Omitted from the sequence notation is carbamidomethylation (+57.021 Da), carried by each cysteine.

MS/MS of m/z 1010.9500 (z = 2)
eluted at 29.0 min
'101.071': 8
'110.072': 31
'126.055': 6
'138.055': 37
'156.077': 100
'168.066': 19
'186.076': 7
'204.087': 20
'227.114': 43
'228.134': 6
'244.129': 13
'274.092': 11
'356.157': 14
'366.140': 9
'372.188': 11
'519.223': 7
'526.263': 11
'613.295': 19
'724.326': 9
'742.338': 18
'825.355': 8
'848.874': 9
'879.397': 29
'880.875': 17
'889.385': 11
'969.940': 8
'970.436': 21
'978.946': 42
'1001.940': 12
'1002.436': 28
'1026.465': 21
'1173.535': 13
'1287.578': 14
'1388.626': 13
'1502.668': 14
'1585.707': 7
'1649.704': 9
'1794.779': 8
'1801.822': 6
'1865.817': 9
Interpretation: SGVQM[Oxidation]NTNFFHESGLEAH (firm, 99%)
Molecular formula: C86H125N25O30S; Monoisotopic mass: 2019.8745 Da; Precursor error: +5.4 ppm; Share of listed intensity explained: 79%; Species: Homo sapiens; Neutral mass: 2019.885 Da
Labelled peaks:
'101.071': 8 immonium Q
'110.072': 31 immonium H
'126.055': 6 ?
'138.055': 37 ?
'156.077': 100 y1
'168.066': 19 ?
'186.076': 7 ?
'204.087': 20 ?
'227.114': 43 y2
'228.134': 6 int VQ
'244.129': 13 b3
'274.092': 11 ?
'356.157': 14 y3
'366.140': 9 ?
'372.188': 11 b4
'519.223': 7 b5
'526.263': 11 y5
'613.295': 19 y6
'724.326': 9 y7-H2O
'742.338': 18 y7
'825.355': 8 y14++
'848.874': 9 ?
'879.397': 29 y8
'880.875': 17 y15-NH3++
'889.385': 11 y15++
'969.940': 8 ?
'970.436': 21 ?
'978.946': 42 precursor-CH4SO++
'1001.940': 12 precursor-H2O++
'1002.436': 28 precursor-NH3++
'1026.465': 21 y9
'1173.535': 13 y10
'1287.578': 14 y11
'1388.626': 13 y12
'1502.668': 14 y13
'1585.707': 7 y14-CH4SO
'1649.704': 9 y14
'1794.779': 8 b16
'1801.822': 6 b17-CH4SO
'1865.817': 9 b17

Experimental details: The sample is from Homo sapiens. Note that fragmentation was by HCD.